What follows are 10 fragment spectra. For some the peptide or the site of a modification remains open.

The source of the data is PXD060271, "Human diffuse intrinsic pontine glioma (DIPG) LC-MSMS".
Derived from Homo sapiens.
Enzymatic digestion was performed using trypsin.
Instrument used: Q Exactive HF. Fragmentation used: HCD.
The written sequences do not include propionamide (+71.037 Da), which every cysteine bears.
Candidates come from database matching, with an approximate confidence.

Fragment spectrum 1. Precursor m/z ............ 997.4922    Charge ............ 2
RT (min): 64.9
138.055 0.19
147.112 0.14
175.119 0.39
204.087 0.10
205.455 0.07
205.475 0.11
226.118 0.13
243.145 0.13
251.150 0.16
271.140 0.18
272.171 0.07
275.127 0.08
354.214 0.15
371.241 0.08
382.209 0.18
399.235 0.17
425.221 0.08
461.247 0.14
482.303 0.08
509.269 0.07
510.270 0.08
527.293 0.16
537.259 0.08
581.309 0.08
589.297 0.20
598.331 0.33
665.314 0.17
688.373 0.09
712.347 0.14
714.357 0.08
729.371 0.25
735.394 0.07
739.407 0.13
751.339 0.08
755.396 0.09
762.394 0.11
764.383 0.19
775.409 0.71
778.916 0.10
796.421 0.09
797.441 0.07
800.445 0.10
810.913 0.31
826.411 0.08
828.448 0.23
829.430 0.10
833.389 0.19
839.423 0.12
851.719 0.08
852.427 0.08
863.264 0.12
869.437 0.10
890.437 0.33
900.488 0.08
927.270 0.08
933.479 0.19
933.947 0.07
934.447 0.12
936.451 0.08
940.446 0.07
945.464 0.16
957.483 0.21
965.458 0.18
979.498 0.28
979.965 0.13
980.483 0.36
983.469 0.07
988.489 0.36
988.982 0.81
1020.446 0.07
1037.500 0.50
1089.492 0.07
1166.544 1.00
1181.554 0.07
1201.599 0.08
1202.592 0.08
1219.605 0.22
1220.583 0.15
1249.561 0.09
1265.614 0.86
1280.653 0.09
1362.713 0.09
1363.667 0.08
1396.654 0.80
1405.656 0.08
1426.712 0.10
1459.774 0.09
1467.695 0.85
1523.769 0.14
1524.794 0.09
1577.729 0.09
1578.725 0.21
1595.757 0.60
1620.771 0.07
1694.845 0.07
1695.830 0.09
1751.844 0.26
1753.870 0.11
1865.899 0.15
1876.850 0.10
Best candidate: KNGVQAMVEFDSVQSAQR
Estimated probability: 99%
Not ruled out: none
Backbone bonds with an ion: 14 of 17; Residues whose order the peaks leave open: G3-V4, V13-Q14, A16-Q17
What each peak is:
175.12,y1
461.25,y4
688.37,y6
775.41,y7
890.44,y8
1037.50,y9
1166.54,y10
1265.61,y11
1396.65,y12
1467.70,y13
1595.76,y14
1751.84,y16
1865.90,y17
243.15,b2
399.24,b4
527.29,b5
598.33,b6
729.37,b7
828.45,b8
957.48,b9
1620.77,b15
1577.73,y14-H2O
1578.73,y14-NH3
226.12,b2-NH3
382.21,b4-NH3
510.27,b5-NH3
581.31,b6-NH3
712.35,b7-NH3
940.45,b9-NH3
272.17,a3
371.24,a4
800.45,a8
988.49,precursor-H2O++
988.98,precursor-NH3++
271.14,internal NGV

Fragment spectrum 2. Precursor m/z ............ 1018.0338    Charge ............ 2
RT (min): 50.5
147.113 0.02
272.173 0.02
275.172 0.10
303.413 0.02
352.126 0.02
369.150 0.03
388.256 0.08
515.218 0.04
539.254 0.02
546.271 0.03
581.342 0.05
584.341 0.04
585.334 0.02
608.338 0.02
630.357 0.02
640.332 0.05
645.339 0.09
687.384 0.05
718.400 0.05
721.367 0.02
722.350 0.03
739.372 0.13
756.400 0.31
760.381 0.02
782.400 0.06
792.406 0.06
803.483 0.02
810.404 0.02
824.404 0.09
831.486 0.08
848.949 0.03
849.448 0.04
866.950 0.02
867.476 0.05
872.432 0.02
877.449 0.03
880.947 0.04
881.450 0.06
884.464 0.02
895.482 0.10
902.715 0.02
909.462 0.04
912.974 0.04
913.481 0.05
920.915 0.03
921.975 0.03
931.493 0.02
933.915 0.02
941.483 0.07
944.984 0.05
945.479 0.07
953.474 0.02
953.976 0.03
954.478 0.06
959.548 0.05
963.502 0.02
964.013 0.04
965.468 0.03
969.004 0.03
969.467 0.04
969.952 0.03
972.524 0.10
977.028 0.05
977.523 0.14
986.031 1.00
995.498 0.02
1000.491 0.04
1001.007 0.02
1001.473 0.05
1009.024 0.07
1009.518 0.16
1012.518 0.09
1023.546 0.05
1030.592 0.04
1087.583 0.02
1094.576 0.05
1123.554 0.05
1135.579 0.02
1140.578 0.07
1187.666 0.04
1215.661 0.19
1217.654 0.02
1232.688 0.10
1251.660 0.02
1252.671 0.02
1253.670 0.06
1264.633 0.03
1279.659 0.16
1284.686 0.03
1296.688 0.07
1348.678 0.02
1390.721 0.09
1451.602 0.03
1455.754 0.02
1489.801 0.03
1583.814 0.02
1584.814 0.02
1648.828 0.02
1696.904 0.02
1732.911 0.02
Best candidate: (+42.01)-REIVHIQAGQCGNQIGAK
Estimated probability: 45%
Not ruled out: (+42.01)-REIVHLQAGQCGNQIGAK, probability 45%
The sequence fits with Ile and with Leu.
What each peak is (best match):
147.11,y1
275.17,y3
388.26,y4
630.36,y6
687.38,y7
1348.68,b11
760.38,b13++
824.40,b14++
880.95,b15++
909.46,b16++
944.98,b17++
972.52,b8-NH3
872.43,b15-NH3++
1009.02,precursor-H2O++
1009.52,precursor-NH3++
881.45,b15++ isotope
945.48,b17++ isotope

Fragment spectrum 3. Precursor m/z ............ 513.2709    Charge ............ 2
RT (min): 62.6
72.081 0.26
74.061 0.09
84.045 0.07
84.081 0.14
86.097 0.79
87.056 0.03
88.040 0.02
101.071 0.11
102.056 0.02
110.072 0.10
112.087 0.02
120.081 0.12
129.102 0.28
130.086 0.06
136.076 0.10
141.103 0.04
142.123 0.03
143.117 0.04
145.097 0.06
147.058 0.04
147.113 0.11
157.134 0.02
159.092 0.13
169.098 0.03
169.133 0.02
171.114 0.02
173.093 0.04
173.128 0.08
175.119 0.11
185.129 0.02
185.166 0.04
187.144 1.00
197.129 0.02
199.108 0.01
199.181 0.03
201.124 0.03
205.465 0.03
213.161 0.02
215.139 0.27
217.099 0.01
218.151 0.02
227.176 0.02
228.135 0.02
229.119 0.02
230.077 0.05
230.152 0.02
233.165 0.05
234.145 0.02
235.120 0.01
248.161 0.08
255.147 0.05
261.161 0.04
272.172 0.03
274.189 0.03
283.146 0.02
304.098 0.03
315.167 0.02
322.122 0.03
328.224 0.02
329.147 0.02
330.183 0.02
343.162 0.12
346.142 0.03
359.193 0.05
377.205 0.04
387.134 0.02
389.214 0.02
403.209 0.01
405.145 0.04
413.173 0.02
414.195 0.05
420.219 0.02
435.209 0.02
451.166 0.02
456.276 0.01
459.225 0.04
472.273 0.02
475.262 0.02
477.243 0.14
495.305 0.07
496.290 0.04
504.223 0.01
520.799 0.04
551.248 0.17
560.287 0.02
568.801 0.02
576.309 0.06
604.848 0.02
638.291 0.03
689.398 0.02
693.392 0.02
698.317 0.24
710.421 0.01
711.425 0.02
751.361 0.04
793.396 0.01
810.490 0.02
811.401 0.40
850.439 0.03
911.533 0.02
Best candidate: TIIFCETK
Estimated probability: 99%
Not ruled out: none
Backbone bonds with an ion: 6 of 7; Residues whose order the peaks leave open: T1-I2
What each peak is:
147.11,y1
248.16,y2
377.21,y3
551.25,y4
698.32,y5
811.40,y6
215.14,b2
328.22,b3
129.10,y1-H2O
130.09,y1-NH3
230.15,y2-H2O
359.19,y3-H2O
793.40,y6-H2O
197.13,b2-H2O
74.06,a1
187.14,a2
199.18,internal II-CO
227.18,internal II
233.17,internal IF-CO
261.16,internal IF
304.10,internal CE
322.12,internal FC
387.13,internal CET-H2O
405.15,internal CET
435.21,internal IFC
451.17,internal FCE
84.05,imm(E-H2O)
84.08,imm(K-NH3)
86.10,imm(L/I)
102.06,imm(E)
120.08,imm(F)

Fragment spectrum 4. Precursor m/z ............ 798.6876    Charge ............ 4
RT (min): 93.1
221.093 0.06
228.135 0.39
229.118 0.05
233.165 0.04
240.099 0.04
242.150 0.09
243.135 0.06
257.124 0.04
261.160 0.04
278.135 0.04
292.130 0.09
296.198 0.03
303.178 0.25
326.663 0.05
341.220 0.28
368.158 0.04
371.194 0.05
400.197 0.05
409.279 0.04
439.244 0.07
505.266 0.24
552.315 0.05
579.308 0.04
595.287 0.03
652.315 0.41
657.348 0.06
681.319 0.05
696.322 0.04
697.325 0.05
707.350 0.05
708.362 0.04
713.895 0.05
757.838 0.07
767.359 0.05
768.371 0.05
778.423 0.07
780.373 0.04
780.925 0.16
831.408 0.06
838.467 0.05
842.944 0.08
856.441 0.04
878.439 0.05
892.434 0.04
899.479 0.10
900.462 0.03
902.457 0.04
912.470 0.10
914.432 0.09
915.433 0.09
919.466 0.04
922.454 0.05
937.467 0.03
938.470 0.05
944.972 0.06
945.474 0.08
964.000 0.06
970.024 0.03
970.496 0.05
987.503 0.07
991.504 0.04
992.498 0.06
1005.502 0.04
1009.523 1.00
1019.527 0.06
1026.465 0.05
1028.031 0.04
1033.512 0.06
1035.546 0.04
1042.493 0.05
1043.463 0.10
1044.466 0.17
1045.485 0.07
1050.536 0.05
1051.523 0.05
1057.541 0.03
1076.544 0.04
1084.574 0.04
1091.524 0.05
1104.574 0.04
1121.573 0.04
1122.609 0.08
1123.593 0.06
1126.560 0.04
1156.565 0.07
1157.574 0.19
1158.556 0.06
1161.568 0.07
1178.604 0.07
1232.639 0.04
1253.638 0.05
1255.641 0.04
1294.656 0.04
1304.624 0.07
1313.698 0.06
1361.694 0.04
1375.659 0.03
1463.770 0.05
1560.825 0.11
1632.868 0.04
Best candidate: INLLQQQIQVQGHMPPLMIPIFPHDQR
Estimated probability: 90%
Not ruled out: none
Backbone bonds with an ion: 13 of 26; Residues whose order the peaks leave open: I1-N2, L4-Q7, I8-M14, P16-L17, H24-D25, Q26-R27
What each peak is:
303.18,y2
278.14,y4++
652.32,y5
326.66,y5++
400.20,y6++
912.47,y7
1009.52,y8
505.27,y8++
1122.61,y9
1253.64,y10
1463.77,y12
1560.83,y13
780.93,y13++
228.14,b2
341.22,b3
838.47,b7
970.02,b17++
1035.55,b18++
991.50,y8-H2O
992.50,y8-NH3
1104.57,y9-H2O
1232.64,y21-H2O++
856.44,b15-NH3++
233.17,internal IF-CO
242.15,internal LQ
257.12,internal QQ
261.16,internal IF
707.35,internal PIFPHD

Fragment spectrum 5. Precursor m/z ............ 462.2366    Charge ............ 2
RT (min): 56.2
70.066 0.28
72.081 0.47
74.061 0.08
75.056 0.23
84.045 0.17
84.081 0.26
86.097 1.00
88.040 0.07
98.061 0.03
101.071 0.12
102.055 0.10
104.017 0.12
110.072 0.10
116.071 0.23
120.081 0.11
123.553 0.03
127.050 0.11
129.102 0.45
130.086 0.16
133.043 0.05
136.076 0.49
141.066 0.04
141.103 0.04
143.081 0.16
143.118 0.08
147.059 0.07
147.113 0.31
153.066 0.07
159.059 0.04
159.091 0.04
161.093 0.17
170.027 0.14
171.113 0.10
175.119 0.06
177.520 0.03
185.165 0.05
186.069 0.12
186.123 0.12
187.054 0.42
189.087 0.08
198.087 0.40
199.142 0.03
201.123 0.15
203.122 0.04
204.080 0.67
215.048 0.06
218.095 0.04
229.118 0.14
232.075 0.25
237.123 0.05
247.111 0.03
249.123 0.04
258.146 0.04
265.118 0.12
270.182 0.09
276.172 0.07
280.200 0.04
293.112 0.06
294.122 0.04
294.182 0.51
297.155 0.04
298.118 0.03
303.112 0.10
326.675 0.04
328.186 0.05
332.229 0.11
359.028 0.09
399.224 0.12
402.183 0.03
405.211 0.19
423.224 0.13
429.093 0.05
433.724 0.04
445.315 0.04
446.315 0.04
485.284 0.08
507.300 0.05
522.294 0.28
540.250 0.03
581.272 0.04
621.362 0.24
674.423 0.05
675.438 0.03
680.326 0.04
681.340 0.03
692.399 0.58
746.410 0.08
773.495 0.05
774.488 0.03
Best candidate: GCAVVEFK
Estimated probability: 99%
Not ruled out: none
Backbone bonds with an ion: 7 of 7; Residues whose order the peaks leave open: none
What each peak is:
147.11,y1
294.18,y2
423.22,y3
522.29,y4
621.36,y5
692.40,y6
433.72,y7++
232.08,b2
303.11,b3
402.18,b4
129.10,y1-H2O
130.09,y1-NH3
276.17,y2-H2O
405.21,y3-H2O
204.08,a2
270.18,internal AVV
328.19,internal VVE
399.22,internal AVVE
72.08,imm(V)
84.05,imm(E-H2O)
84.08,imm(K-NH3)
102.06,imm(E)
120.08,imm(F)

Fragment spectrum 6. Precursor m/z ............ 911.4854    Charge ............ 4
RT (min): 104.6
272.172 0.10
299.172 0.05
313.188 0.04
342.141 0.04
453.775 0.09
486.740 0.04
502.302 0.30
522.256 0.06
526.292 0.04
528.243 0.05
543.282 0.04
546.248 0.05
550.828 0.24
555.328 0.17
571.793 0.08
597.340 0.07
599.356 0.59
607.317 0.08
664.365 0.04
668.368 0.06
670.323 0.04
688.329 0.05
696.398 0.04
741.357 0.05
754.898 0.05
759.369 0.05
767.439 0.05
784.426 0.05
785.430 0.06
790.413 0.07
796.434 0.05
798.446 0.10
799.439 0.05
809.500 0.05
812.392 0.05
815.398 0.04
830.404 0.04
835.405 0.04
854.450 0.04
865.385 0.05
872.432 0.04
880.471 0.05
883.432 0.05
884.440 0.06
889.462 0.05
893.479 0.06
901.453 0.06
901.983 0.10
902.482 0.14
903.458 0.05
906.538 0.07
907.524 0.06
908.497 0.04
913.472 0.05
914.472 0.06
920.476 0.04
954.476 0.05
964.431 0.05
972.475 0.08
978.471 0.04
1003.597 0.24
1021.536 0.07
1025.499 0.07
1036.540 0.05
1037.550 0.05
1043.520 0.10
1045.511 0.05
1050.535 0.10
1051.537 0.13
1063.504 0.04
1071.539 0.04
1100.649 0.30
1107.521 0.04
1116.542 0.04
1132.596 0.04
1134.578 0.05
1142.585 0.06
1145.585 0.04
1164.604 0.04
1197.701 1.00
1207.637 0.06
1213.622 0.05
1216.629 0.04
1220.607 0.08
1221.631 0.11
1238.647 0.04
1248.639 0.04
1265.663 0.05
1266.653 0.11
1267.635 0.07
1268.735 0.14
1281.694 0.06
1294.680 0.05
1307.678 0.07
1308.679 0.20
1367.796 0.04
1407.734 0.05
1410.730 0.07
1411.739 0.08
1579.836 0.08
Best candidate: GSSGASVAAAAAAAVAVVESM(+15.99)VTATEVAPPPPPVEVPIR
Estimated probability: 90%
Not ruled out: none
Backbone bonds with an ion: 17 of 38; Residues whose order the peaks leave open: G1-V7, E19-E26, P33-R39
What each peak is:
809.50,y7
906.54,y8
453.78,y8++
1003.60,y9
502.30,y9++
1100.65,y10
550.83,y10++
1197.70,y11
599.36,y11++
1268.74,y12
1367.80,y13
546.25,b7
688.33,b9
759.37,b10
830.40,b11
901.45,b12
972.48,b13
1043.52,b14
1142.59,b15
1213.62,b16
1411.74,b18
342.14,b5-H2O
528.24,b7-H2O
670.32,b9-H2O
741.36,b10-H2O
812.39,b11-H2O
883.43,b12-H2O
954.48,b13-H2O
1025.50,b14-H2O
1294.68,b17-H2O
313.19,internal VAAA
884.44,b12-H2O isotope

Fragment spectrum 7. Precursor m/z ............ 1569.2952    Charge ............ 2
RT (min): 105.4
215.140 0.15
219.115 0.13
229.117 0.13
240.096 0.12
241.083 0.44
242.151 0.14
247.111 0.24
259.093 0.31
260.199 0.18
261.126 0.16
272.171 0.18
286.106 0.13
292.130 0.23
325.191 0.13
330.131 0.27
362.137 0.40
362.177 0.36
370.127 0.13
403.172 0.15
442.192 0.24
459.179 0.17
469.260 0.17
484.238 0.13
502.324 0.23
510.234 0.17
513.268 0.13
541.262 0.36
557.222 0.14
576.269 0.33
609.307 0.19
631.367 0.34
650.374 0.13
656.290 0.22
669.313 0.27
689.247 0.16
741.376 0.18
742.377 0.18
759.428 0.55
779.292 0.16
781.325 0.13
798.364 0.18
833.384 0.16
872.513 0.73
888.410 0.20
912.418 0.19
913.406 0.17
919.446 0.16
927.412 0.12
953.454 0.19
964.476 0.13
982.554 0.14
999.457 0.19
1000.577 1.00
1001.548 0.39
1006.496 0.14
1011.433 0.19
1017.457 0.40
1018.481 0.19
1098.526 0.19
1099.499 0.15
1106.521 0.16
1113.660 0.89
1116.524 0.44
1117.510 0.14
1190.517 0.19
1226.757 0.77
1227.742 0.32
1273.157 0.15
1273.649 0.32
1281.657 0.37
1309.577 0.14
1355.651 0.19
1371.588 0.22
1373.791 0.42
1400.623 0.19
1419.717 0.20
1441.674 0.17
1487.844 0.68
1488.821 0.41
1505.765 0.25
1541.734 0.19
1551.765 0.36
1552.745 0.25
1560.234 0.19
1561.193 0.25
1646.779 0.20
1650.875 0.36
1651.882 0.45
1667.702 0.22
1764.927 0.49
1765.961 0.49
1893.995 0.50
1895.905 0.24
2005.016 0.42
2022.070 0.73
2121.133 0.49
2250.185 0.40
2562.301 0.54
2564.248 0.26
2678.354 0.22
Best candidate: TLM(+15.99)VDPSQEVQENYNFLLQLQEELLK
Estimated probability: 99%
Not ruled out: none
Backbone bonds with an ion: 18 of 25; Residues whose order the peaks leave open: T1-L2, V4-D5, P6-Q8, N13-Y14, E23-L24, L25-K26
What each peak is:
260.20,y2
502.32,y4
631.37,y5
759.43,y6
872.51,y7
1000.58,y8
1113.66,y9
1226.76,y10
1373.79,y11
1487.84,y12
1764.93,y14
1894.00,y15
2022.07,y16
2121.13,y17
2250.19,y18
2562.30,y21
1281.66,y21++
215.14,b2
362.18,b3
576.27,b5
888.41,b8
1017.46,b9
1116.52,b10
982.55,y8-H2O
2005.02,y16-NH3
1273.16,y21-NH3++
953.45,b9-CH4SO
999.46,b9-H2O
1098.53,b10-H2O
1099.50,b10-NH3
219.12,internal M(+15.99)V-CO
229.12,internal EV
241.08,internal EE-H2O
242.15,internal LQ
247.11,internal M(+15.99)V
259.09,internal EE
261.13,internal LM(+15.99)
362.14,internal M(+15.99)VD
442.19,internal PSQE
541.26,internal PSQEV
1273.65,y21-NH3++ isotope

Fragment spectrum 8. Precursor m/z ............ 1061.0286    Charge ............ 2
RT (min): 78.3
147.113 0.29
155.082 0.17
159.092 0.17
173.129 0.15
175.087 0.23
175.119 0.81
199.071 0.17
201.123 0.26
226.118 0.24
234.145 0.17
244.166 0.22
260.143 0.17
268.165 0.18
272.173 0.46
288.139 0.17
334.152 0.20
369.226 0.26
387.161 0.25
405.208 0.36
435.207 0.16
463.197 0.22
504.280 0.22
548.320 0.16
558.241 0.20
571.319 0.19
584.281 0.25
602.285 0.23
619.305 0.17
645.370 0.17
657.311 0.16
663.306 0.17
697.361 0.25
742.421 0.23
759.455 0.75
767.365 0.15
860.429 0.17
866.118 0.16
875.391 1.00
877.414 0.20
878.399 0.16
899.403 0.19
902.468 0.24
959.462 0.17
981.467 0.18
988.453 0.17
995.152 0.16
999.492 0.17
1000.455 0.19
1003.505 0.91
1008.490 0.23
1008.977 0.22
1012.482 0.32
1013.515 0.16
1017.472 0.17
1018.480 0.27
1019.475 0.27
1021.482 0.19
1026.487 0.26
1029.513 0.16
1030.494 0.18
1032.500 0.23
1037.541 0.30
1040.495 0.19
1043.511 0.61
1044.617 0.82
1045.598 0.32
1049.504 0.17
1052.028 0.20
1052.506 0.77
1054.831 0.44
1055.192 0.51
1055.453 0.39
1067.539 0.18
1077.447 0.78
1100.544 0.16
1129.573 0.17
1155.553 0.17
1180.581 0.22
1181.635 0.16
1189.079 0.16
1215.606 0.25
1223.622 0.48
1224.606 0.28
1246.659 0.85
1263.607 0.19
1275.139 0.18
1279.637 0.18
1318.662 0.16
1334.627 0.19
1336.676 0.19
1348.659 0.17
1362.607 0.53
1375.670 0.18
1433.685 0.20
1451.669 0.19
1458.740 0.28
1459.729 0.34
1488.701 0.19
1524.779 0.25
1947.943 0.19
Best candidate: DRDLYPDSDWVPPPPPVR
Estimated probability: 90%
Not ruled out: none
Backbone bonds with an ion: 7 of 17; Residues whose order the peaks leave open: R2-D3, L4-Y5, P6-D7, S8-D9, W10-V11, P12-V17
What each peak is:
175.12,y1
759.46,y7
1044.62,y9
1246.66,y11
1458.74,y13
1003.51,y17++
387.16,b3
663.31,b5
875.39,b7
1077.45,b9
1362.61,b11
548.32,y5-NH3
645.37,y6-NH3
742.42,y7-NH3
571.32,y10-H2O++
1052.03,precursor-H2O++
1052.51,precursor-NH3++
159.09,imm(W)

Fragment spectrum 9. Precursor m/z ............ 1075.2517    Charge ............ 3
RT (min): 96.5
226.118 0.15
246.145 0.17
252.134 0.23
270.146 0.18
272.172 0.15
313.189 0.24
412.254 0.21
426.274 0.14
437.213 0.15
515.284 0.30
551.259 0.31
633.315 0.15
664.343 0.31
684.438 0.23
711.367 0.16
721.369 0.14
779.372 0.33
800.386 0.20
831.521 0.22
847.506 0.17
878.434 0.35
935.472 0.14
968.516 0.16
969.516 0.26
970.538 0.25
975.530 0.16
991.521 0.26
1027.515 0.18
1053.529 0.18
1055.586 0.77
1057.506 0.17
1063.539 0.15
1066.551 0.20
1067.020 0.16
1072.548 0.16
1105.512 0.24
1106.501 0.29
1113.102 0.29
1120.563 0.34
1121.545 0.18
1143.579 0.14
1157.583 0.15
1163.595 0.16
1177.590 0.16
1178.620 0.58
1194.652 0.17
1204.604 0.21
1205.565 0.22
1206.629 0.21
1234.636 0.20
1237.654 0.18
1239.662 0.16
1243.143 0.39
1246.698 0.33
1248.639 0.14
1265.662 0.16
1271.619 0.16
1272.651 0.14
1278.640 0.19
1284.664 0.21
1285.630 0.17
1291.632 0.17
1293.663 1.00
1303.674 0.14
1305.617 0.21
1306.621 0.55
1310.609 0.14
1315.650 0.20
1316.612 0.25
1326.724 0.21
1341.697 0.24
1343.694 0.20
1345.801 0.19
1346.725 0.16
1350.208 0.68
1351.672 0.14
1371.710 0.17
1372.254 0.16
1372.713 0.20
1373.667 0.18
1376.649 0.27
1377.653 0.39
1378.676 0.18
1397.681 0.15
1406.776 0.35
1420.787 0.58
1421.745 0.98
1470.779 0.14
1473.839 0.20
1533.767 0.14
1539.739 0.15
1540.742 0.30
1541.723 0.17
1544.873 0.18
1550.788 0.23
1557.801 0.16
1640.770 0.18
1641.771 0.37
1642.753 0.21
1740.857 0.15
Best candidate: VLAQLLTEMDGIEQLKDVTILAATNRPDR
Estimated probability: 90%
Not ruled out: none
Backbone bonds with an ion: 9 of 28; Residues whose order the peaks leave open: V1-A3, G11-I12, E13-R29
What each peak is:
970.54,y17++
1055.59,y19++
1113.10,y20++
1178.62,y21++
1243.14,y22++
1293.66,y23++
1350.21,y24++
1470.78,y26++
412.25,b4
1234.64,y22-NH3++
1341.70,y24-NH3++
313.19,internal LAQ
426.27,internal LAQL

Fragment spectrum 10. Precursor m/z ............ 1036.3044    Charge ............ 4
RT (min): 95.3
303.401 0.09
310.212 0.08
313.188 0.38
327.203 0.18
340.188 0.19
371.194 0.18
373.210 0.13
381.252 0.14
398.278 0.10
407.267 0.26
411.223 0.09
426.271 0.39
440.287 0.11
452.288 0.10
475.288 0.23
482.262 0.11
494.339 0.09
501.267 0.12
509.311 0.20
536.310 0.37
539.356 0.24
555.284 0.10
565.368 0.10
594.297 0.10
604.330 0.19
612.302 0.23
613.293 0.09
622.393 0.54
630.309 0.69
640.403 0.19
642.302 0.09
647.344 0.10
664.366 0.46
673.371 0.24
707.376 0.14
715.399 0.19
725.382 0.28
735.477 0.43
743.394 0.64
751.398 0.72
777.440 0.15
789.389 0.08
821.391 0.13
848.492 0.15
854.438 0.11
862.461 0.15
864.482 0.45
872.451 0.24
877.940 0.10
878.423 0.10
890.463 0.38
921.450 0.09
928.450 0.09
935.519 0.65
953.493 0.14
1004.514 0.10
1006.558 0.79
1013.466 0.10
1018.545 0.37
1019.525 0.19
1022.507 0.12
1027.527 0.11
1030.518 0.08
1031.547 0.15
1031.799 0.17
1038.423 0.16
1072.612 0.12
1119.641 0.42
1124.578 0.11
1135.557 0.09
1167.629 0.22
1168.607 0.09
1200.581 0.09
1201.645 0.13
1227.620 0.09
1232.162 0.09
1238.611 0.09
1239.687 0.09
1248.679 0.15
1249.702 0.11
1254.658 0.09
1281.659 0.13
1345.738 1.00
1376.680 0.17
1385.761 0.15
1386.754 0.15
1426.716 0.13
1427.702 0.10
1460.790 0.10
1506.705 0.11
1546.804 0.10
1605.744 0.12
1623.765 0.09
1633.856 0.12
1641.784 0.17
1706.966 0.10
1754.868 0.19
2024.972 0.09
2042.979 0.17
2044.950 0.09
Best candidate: AVAALLTIPEVGKSPIMADFSSQIRSNPELAALFESIQK
Estimated probability: 90%
Not ruled out: none
Backbone bonds with an ion: 15 of 38; Residues whose order the peaks leave open: V2-A4, I8-R25, S26-N27, S36-K39
What each peak is:
475.29,y4
604.33,y5
751.40,y6
864.48,y7
935.52,y8
1006.56,y9
1119.64,y10
1248.68,y11
1345.74,y12
673.37,y12++
1546.80,y14
1018.55,y38++++
313.19,b4
426.27,b5
539.36,b6
640.40,b7
664.37,y12-H2O++
1124.58,y20-NH3++
622.39,b7-H2O
735.48,b8-H2O
398.28,a5
1031.80,precursor-H2O++++
340.19,internal IPE
411.22,internal PELA
482.26,internal PELAA